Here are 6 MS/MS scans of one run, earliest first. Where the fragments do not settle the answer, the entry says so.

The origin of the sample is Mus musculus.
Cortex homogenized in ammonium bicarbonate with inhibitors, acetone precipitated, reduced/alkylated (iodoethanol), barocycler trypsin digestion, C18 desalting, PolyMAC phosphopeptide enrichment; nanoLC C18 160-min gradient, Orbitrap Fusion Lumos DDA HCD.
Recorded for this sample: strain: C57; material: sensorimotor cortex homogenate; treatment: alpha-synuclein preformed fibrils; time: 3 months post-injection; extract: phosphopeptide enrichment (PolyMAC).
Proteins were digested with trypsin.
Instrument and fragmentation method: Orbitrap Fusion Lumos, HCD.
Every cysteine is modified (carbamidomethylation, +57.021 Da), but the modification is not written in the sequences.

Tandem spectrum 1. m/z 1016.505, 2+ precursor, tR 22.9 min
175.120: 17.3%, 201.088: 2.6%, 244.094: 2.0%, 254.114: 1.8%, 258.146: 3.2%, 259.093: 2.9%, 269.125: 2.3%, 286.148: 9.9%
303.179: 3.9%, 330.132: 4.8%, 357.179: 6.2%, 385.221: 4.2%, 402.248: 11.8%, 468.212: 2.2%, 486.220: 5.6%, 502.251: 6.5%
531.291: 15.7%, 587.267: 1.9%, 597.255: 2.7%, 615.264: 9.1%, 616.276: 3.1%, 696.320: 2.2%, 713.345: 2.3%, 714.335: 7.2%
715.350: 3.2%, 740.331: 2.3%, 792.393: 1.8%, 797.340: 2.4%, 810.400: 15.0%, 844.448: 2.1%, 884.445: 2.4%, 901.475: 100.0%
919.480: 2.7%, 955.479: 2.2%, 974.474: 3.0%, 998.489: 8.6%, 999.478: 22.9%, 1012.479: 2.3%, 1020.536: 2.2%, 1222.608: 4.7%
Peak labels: 502.251 is y4 | 713.345 is y6 +PN | 810.400 is y7 +P | 1020.536 is y9 +PL | 740.331 is b7 | 797.340 is b8 +G | 1012.479 is b10 +SK | 1222.608 is b12 +PL | 258.146 is y2-H2O | 696.320 is y6-NH3 | 792.393 is y7-H2O
ID: DTGTLN[Deamidated]HGSKPLPPNPEEK (0.80)

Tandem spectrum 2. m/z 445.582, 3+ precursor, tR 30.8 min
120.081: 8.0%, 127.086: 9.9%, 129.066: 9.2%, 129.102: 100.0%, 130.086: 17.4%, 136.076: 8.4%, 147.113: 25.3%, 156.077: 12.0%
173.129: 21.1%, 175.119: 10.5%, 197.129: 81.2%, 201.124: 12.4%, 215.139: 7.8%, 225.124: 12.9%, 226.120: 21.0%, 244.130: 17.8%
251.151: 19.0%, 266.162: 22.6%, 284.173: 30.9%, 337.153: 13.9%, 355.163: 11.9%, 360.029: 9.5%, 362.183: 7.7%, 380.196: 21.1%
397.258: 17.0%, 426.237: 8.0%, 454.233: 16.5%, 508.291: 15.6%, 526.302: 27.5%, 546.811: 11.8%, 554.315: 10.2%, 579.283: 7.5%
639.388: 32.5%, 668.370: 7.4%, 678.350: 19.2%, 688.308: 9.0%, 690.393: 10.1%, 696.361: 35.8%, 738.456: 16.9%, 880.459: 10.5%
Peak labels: 147.113 is y1 +K | 284.173 is y2 +H | 397.258 is y3 +L | 526.302 is y4 +E | 639.388 is y5 +I | 738.456 is y6 +V | 546.811 is y9 2+ +ED[Dehydrated]K | 696.361 is b6 | 129.102 is y1-H2O | 130.086 is y1-NH3 | 266.162 is y2-H2O | 508.291 is y4-H2O | 225.124 is b2-H2O | 579.283 is b5-H2O | 678.350 is b6-H2O | 215.139 is a2 | 668.370 is a6 | 337.153 is ED[Dehydrated]K-H2O internal | 355.163 is ED[Dehydrated]K internal | 362.183 is ELH-H2O internal | 380.196 is ELH internal | 454.233 is ED[Dehydrated]KV internal
ID: ELED[Dehydrated]KVIELHK (0.50) / ELE[Dehydrated]DKVIELHK (0.35)

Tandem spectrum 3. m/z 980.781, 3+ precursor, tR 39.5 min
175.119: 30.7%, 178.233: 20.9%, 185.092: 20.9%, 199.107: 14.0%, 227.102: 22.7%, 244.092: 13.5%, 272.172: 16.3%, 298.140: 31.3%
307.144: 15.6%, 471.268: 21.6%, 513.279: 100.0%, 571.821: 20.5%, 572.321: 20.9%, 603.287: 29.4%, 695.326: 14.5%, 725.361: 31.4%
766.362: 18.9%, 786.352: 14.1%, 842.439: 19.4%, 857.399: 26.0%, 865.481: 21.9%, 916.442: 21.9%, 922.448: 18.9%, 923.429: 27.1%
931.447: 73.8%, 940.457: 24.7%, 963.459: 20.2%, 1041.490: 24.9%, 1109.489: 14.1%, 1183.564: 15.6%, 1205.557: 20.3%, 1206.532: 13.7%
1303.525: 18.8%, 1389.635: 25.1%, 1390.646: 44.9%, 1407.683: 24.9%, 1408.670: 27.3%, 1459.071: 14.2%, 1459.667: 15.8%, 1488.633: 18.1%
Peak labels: 175.119 is y1 +R | 272.172 is y2 +P | 513.279 is y5 +GPS | 725.361 is y7 +PD | 1303.525 is y12 | 199.107 is b2 +TP | 786.352 is b7 | 857.399 is b8 +A | 1041.490 is b10 +PS | 923.429 is y9-H3PO4 | 1205.557 is y12-H3PO4 | 603.287 is y12-H3PO4 2+ | 1389.635 is y14-H3PO4 | 695.326 is y14-H3PO4 2+ | 766.362 is b15-NH3 2+ | 185.092 is PS internal | 227.102 is PE internal | 244.092 is DQ internal | 298.140 is EAP internal | 1390.646 is y14-H3PO4 isotope
ID: TPSKDQEAPSPEALPSPGQES[Phospho]PDGPSPR at M+2 (0.90)

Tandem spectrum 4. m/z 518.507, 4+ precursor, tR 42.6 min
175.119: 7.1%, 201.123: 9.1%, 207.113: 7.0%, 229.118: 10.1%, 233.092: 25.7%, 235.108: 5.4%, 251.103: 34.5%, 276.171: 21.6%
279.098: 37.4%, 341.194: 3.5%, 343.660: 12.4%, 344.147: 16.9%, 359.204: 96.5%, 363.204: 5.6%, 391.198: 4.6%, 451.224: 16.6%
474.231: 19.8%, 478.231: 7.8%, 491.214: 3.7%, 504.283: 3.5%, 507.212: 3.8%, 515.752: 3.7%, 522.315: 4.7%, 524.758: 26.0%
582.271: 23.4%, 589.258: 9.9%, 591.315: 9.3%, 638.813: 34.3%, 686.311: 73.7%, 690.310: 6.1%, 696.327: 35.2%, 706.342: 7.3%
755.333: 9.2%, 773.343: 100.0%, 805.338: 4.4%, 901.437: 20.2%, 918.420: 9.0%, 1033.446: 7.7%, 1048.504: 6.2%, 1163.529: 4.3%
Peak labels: nothing assigned
ID: no peptide assigned

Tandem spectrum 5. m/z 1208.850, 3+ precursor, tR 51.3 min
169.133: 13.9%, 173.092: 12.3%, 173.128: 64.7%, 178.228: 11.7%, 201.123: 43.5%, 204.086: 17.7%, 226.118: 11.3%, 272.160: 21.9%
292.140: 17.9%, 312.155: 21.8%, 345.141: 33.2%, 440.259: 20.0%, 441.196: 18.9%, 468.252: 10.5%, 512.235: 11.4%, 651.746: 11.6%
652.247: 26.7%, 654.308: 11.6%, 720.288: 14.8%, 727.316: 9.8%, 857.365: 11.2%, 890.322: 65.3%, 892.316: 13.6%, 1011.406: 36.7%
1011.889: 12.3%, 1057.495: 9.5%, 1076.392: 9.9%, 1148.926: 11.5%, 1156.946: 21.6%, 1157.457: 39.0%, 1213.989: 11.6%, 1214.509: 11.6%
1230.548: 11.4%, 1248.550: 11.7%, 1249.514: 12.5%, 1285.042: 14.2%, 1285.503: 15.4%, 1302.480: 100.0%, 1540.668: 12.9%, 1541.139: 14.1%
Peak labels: 890.322 is y6 | 1076.392 is y8 +AD | 1302.480 is y10 +PE | 651.746 is y10 2+ | 1011.889 is y16 2+ | 1157.457 is y19 2+ +PGH | 1213.989 is y20 2+ +L | 1249.514 is y21 2+ +A | 1285.042 is y22 2+ +A | 201.123 is b2 +TV | 272.160 is b3 +A | 1148.926 is y19-NH3 2+ | 173.128 is a2 | 173.092 is AT internal | 292.140 is PGH internal | 312.155 is DPV internal | 345.141 is ATGD internal | 441.196 is PVDE internal | 512.235 is PVDEA internal
ID: TVATGDPVDEAAALPGHPQ[Deamidated]DTYDPEADHECCER (0.80)

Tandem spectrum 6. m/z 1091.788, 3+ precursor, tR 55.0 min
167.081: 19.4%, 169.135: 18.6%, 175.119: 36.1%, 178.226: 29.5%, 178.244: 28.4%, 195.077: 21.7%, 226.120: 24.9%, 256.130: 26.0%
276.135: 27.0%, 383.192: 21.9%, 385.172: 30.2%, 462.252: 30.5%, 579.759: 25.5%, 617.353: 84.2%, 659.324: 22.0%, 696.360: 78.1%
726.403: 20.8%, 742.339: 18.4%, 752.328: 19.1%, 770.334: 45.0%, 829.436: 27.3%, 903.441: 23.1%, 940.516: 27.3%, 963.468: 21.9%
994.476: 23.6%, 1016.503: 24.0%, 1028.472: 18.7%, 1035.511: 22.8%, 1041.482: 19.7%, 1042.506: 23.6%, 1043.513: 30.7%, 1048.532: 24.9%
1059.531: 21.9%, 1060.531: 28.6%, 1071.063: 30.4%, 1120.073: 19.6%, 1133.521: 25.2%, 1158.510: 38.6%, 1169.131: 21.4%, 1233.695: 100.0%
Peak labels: nothing assigned
ID: none found